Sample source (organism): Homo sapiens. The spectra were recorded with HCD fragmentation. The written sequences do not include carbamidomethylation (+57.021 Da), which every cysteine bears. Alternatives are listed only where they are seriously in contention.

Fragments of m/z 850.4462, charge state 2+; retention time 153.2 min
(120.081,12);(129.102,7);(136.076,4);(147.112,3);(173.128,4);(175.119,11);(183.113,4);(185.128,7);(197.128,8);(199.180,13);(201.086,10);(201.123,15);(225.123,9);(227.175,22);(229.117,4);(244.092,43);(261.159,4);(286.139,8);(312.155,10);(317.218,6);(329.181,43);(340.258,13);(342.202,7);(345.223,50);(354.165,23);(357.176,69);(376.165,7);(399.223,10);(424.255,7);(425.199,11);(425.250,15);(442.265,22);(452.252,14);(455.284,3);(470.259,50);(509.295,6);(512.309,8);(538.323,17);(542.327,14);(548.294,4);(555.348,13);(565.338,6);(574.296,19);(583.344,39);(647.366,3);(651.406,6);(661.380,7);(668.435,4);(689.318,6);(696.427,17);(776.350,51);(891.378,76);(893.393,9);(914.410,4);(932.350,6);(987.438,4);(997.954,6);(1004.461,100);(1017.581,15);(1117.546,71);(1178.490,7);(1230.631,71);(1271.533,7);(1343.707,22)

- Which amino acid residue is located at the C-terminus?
  Arginine (R)

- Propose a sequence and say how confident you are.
    AGDIILLLDSDNDGIR: almost certain, 99%

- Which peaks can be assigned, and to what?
  - y_1, 175.119
- y_3, 345.223
- y_5, 574.296
- y_6, 689.318
- y_7, 776.350
- y_8, 891.378
- y_9, 1004.461
- y_10, 1117.546
- y_11, 1230.631
- y_12, 1343.707
- b_3, 244.092
- b_4, 357.176
- b_5, 470.259
- b_6, 583.344
- b_7, 696.427
- y_9-17, 987.438
- b_5-18, 452.252
- b_6-18, 565.338
- a_4, 329.181
- a_5, 442.265
- a_6, 555.348
- a_7, 668.435
- II-28 internal, 199.180
- DI-28 internal, 201.123
- II internal, 227.175
- DI internal, 229.117
- GDI internal, 286.139
- IIL internal, 340.258
- DII internal, 342.202
- GDII internal, 399.223
- DIIL internal, 455.284